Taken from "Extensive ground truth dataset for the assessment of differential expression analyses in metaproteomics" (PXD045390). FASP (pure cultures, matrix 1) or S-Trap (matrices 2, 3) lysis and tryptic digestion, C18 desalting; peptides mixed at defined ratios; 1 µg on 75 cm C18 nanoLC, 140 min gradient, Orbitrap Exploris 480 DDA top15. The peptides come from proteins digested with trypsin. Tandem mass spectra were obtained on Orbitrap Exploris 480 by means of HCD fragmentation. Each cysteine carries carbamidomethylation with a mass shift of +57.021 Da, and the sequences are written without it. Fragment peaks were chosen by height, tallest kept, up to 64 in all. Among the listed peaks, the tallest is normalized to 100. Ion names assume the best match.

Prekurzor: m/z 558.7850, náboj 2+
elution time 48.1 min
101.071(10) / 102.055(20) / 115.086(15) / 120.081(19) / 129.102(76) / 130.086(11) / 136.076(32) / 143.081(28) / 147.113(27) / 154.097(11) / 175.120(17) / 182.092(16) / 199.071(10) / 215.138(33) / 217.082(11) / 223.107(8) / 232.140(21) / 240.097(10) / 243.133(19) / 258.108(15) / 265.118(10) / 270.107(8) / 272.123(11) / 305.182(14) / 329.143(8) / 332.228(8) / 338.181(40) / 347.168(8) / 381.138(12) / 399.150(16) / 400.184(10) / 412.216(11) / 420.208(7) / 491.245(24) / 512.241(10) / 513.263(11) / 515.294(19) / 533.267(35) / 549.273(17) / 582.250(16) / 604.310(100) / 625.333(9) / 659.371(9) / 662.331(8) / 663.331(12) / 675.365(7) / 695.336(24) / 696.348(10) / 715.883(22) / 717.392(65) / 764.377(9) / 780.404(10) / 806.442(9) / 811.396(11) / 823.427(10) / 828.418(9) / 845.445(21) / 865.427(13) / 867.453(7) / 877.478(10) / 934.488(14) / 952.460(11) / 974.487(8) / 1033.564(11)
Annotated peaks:
175.120  y1
232.140  y2
347.168  y3
533.267  y5
604.310  y6
717.392  y7
845.445  y8
974.487  y9
143.081  b2
272.123  b3
400.184  b4
513.263  b5
828.418  y8-NH3
115.086  a2
329.143  internal AEQ
101.071  Q immonium
102.055  E immonium
Peptide: AAEQLASVDGR [0.99]
Chemical formula: C45H77N15O18
Calculated mass: 1115.5571 Da
Precursor mass error: -1.5 ppm
Explained intensity: 35%
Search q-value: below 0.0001
Order not shown by the fragments: S7-V8
Likely also present: IEGPDKGVAFTPEGKK, 3+, precursor 558.30. Ions: y1 147.113, b2 243.133, y3 332.228, y6 659.371, y7 806.442, b9 867.453, y8 877.478, y10 1033.564